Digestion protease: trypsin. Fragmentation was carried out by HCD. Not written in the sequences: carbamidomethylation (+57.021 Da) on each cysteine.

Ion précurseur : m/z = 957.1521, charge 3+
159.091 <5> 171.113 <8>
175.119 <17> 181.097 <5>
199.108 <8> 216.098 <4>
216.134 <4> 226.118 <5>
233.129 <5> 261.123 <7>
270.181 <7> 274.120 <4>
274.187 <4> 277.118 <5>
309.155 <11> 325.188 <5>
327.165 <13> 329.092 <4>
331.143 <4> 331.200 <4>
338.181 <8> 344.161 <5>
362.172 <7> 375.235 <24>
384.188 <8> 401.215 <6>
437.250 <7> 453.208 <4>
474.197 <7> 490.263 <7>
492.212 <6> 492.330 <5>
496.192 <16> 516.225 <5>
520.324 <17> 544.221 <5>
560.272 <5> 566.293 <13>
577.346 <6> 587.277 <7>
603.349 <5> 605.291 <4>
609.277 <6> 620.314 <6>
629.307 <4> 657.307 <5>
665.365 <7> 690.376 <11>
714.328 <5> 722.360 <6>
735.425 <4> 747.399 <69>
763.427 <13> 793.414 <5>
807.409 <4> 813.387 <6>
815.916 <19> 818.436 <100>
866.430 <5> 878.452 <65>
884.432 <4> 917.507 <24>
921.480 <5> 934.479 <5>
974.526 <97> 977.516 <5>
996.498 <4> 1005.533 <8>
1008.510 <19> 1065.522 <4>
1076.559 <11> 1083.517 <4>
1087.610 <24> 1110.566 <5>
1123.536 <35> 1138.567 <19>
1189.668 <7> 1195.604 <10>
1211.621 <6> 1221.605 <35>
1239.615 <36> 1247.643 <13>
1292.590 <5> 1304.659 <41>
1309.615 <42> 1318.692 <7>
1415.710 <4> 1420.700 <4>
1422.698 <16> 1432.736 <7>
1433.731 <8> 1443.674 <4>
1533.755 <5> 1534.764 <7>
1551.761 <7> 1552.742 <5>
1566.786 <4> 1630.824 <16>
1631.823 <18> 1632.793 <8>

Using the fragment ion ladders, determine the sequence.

The precursor has m/z 957.1521 and charge 3+, which gives a neutral mass of 2868.434 Da.

y series, C-terminal residue first, counted from water plus a proton (19.018):
y1 175.119: +156.101 = R
y2 274.187: +99.068 = V
y3 375.235: +101.048 = T
y4 490.263: +115.028 = D
y5 603.349: +113.086 = L/I
y6 690.376: +87.027 = S
y7 747.399: +57.023 = G
y8 818.436: +71.037 = A
y9 917.507: +99.071 = V
y10 974.526: +57.019 = G
y11 1087.610: +113.084 = L/I
y12 1247.643: +160.033 = C(+57.02)
y13 1304.659: +57.016 = G
y15 1533.755: +229.096 = a gap consistent with Q + T
y16 1630.824: +97.069 = P
Step from the final y ion to the whole peptide (MH+): 1238.62 = an unresolved gap

b ions in order from the N-terminus, measured from a proton (1.007):
b? 270.181: +269.174 = a gap consistent with L/I + R
b? 520.324: +250.143 = a gap consistent with H + L/I
b? 577.346: +57.022 = G
b? 763.427: +186.081 = W
b? 878.452: +115.025 = D
b? 1138.567: +260.115 = a gap consistent with L/I + M(+15.99), or P + Y
b? 1239.615: +101.048 = T

Together the steps give <gap 269.174><gap 250.143>GWD<gap 260.115>TP<gap 229.096>GCLGVAGSLDTVR, with each open stretch written as its mass. L = Leu or Ile.

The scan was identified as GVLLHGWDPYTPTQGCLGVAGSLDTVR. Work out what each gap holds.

269.174 Da is GVL, whose residues add up to 269.174.
250.143 Da is LH, whose residues add up to 250.143.
260.115 Da is PY, whose residues add up to 260.116.
229.096 Da is TQ, whose residues add up to 229.106.
The peptide's calculated mass is 2868.423 Da.

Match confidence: 99%
Peak annotations: 159.091 -> immonium W | 171.113 -> internal LG | 175.119 -> y1 | 181.097 -> internal TP-H2O | 199.108 -> internal TP | 216.098 -> internal AGS | 233.129 -> internal PY-CO | 261.123 -> internal PY | 270.181 -> b3 | 274.120 -> internal CL | 274.187 -> y2 | 309.155 -> internal PTQ-H2O | 327.165 -> internal PTQ | 331.143 -> internal GCL | 344.161 -> internal PYT-H2O | 362.172 -> internal PYT | 375.235 -> y3 | 384.188 -> internal PTQG | 490.263 -> y4 | 492.330 -> a5 | 496.192 -> internal HGWD | 520.324 -> b5 | 544.221 -> internal PTQGC | 560.272 -> internal PYTPT | 577.346 -> b6 | 603.349 -> y5 | 620.314 -> b11²⁺ | 690.376 -> y6 | 735.425 -> a7 | 747.399 -> y7 | 763.427 -> b7 | 807.409 -> y16-NH3²⁺ | 815.916 -> y16²⁺ | 818.436 -> y8 | 866.430 -> y17²⁺ | 878.452 -> b8 | 917.507 -> y9 | 974.526 -> y10 | 996.498 -> y19²⁺ | 1087.610 -> y11 | 1110.566 -> a10 | 1138.567 -> b10 | 1211.621 -> a11 | 1221.605 -> b11-H2O | 1239.615 -> b11 | 1247.643 -> y12 | 1304.659 -> y13 | 1533.755 -> y15 | 1534.764 -> y15+i | 1630.824 -> y16 | 1631.823 -> y16+i